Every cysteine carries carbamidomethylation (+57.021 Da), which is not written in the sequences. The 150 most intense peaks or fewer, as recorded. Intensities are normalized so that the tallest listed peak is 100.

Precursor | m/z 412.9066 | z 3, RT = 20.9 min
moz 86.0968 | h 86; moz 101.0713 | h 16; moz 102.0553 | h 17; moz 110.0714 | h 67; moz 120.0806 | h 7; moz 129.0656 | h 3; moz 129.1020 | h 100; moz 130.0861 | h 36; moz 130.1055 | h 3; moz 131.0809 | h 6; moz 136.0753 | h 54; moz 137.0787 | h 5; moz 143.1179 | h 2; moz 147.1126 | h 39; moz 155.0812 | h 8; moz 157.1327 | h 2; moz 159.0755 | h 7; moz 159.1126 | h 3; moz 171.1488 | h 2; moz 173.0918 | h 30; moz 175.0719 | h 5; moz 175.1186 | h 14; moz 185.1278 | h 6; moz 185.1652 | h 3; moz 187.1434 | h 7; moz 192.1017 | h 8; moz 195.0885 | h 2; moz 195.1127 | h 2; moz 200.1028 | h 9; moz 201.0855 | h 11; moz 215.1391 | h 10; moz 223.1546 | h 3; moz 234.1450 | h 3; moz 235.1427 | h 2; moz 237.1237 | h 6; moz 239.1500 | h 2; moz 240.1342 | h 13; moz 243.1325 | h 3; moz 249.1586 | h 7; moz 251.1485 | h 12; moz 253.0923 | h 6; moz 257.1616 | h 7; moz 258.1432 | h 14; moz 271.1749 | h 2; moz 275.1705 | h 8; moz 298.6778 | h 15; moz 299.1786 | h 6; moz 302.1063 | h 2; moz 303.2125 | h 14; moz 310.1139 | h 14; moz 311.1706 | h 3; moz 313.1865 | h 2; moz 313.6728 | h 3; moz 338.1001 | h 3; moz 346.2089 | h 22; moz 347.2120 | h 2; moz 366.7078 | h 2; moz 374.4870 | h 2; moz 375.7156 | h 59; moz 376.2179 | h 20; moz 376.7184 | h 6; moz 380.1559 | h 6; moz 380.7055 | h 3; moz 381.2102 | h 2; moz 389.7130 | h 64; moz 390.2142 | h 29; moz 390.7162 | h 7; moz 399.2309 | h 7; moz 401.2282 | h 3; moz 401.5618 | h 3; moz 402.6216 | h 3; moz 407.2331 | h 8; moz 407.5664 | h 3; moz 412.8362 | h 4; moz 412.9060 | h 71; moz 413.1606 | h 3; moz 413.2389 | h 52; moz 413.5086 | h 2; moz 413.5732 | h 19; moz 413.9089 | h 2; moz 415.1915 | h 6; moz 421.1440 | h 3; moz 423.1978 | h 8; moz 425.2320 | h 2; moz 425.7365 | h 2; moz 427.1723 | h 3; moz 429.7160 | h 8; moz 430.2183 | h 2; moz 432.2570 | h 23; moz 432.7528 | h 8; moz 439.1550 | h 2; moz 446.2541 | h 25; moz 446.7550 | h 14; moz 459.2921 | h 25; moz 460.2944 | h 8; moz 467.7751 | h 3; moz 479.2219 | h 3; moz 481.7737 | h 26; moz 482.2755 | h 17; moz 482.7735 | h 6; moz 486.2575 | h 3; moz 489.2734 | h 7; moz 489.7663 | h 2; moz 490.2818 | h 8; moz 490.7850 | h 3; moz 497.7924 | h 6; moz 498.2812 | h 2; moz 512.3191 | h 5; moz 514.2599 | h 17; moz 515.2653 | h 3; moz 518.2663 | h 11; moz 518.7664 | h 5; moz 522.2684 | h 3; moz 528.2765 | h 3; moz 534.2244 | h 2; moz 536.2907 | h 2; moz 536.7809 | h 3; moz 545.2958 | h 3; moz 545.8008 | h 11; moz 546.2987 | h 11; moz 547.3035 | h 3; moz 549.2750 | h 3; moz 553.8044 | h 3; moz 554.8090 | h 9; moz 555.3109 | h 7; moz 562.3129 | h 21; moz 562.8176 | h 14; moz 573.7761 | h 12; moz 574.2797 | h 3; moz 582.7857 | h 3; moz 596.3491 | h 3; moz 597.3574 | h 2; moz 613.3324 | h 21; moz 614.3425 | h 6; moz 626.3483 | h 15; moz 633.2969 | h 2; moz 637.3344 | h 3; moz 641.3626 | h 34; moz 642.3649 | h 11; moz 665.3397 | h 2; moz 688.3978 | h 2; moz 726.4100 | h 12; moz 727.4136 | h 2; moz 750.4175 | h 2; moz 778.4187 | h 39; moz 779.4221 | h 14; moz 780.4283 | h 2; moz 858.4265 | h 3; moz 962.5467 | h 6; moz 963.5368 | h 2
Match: LERLEHLAQK, probability 99%
Molecular formula: C54H93N17O16
Calculated mass: 1235.6986 Da
Share of listed intensity explained: 63%
Bond coverage: 9 of 9
Precursor neutral mass: 1235.698 Da
Order not fixed by the main ion series: none
Explained peaks: y1 147.1126; y2 275.1705; y3 346.2089; y4 459.2921; y5 596.3491; y5++ 298.6778; y8++ 497.7924; y9++ 562.3129; b2 243.1325; b3 399.2309; b4 512.3191; b5 641.3626; b6 778.4187; b6++ 389.7130; b7++ 446.2541; b8 962.5467; b8++ 481.7737; b9++ 545.8008; y1-H2O 129.1020; y1-NH3 130.0861; y2-H2O 257.1616; y2-NH3 258.1432; y8-NH3++ 489.2734; y9-NH3++ 553.8044; b6-H2O++ 380.7055; a2 215.1391; precursor-NH3+++ 407.2331; precursor+++ 412.9060; internal LA-CO 157.1327; internal LA 185.1278; internal AQ 200.1028; internal HL-CO 223.1546; internal HL 251.1485; internal LAQ 313.1865; internal ERLE 528.2765; internal RLEH 536.2907; imm(L/I) 86.0968; imm(Q) 101.0713; imm(E) 102.0553; imm(H) 110.0714; y1-H2O isotope 130.1055; y5++ isotope 299.1786; y3 isotope 347.2120; b6-H2O++ isotope 381.2102; b6++ isotope 390.2142; b6++ 2nd isotope 390.7162; precursor-NH3+++ isotope 407.5664; precursor+++ isotope 413.2389; precursor+++ 2nd isotope 413.5732; precursor+++ 3rd isotope 413.9089; b7++ isotope 446.7550; y4 isotope 460.2944; b8++ isotope 482.2755; b8++ 2nd isotope 482.7735; b9++ isotope 546.2987; y9++ isotope 562.8176; y5 isotope 597.3574; b5 isotope 642.3649; b6 isotope 779.4221; b6 2nd isotope 780.4283

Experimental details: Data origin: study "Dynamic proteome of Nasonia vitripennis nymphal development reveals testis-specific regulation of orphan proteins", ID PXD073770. Sample from Nasonia vitripennis. For digestion, trypsin was used. Instrument for these spectra: Q Exactive HF.